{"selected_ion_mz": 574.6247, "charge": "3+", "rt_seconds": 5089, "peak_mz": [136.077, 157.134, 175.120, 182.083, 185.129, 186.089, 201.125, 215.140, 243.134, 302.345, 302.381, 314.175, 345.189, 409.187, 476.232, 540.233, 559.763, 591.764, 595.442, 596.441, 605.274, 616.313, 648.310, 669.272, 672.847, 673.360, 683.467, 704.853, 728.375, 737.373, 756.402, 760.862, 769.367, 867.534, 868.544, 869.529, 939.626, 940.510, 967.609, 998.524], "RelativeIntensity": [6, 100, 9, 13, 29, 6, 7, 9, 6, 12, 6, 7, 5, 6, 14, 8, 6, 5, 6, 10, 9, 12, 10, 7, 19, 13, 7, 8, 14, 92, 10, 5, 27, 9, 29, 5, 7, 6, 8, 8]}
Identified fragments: 175.120 (y1 +R); 409.187 (y3 +SM[+15.9949]); 540.233 (y4 +M); 669.272 (y5 +E); 591.764 (y9++); 648.310 (y10++ +L); 704.853 (y11++ +I); 769.367 (y12++ +E); 185.129 (b2 +AI); 314.175 (b3 +E); 940.510 (b8); 345.189 (y3-CH4SO); 476.232 (y4-CH4SO); 605.274 (y5-CH4SO); 616.313 (y10-CH4SO++); 737.373 (y12-CH4SO++); 760.862 (y12-NH3++); 157.134 (a2)
Peptide call: AIEILRDEIEMSM[+15.9949]R
Confidence: 0.90
Alternative assignments: AIEILRDEIEM[+15.9949]SMR - 0.05
The fragments leave the site open.
Mods: oxidation on M13; Formula: C71H124N20O25S2; Monoisotopic mass: 1720.8488 Da; Precursor error: +2.0 ppm; Matched intensity: 62%; Source protein: L-lactate dehydrogenase (cytochrome) (CYB2, P00175); Taxon: Saccharomyces cerevisiae; Residues the ladder does not order: A1-I2, R6-E8, S12-M13

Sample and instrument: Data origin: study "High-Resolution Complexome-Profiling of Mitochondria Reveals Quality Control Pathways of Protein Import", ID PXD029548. The sample was obtained from Saccharomyces cerevisiae. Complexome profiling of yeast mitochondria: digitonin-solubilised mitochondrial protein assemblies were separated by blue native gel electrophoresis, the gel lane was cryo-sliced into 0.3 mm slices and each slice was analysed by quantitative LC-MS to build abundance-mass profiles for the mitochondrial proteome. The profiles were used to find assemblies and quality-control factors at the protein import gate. Sample details: material: isolated mitochondria; extract: digitonin-solubilised protein complexes, blue native gel slice; fraction: gel slice 113. The digestion used trypsin. Instrument used: Orbitrap Exploris 480.